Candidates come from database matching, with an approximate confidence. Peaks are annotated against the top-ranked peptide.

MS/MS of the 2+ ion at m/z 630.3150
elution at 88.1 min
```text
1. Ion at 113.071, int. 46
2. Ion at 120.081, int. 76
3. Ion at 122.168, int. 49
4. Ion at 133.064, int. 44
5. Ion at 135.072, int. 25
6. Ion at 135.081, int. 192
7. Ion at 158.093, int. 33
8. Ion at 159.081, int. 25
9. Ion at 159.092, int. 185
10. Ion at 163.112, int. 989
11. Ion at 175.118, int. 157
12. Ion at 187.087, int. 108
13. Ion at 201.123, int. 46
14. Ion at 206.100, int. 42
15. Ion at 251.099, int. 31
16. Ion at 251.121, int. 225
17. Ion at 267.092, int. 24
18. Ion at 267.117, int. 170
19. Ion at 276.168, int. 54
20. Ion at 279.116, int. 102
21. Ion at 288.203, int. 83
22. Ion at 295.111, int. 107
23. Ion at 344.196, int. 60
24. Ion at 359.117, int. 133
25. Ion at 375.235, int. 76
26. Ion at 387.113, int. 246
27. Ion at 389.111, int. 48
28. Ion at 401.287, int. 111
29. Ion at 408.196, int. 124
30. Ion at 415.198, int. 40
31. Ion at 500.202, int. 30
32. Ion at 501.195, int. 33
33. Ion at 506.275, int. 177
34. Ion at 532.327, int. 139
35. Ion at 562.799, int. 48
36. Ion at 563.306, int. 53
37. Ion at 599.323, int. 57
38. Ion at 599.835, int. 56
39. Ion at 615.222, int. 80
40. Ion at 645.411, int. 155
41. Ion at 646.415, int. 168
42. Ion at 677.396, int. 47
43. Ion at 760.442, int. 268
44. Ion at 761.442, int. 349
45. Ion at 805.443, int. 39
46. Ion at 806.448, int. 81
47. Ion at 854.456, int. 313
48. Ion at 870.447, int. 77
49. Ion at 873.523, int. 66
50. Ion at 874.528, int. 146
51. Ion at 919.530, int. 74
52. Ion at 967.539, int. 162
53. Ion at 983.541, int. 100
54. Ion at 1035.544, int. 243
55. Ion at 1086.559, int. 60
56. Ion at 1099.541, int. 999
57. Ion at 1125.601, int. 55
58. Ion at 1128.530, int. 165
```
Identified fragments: 760.442 y6, 387.113 b3, 159.092 immonium W, 175.118 y1, 645.411 y5, 532.327 y4, 359.117 a3, 401.287 y3, 288.203 y2, 615.222 b5, 873.523 y7, 415.198 int WLD, 158.093 y1-NH3, 500.202 b4
Candidate: C(pyrocam)GWLDLMILR
How sure: more likely than not

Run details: Sample from Mus musculus. Sample conditions: material: tibialis anterior muscle (pooled); extract: diGly (K-ε-GG) ubiquitin remnant peptide enrichment. Proteins were proteolysed with trypsin. Fragmentation: HCD; instrument: Orbitrap Fusion Lumos.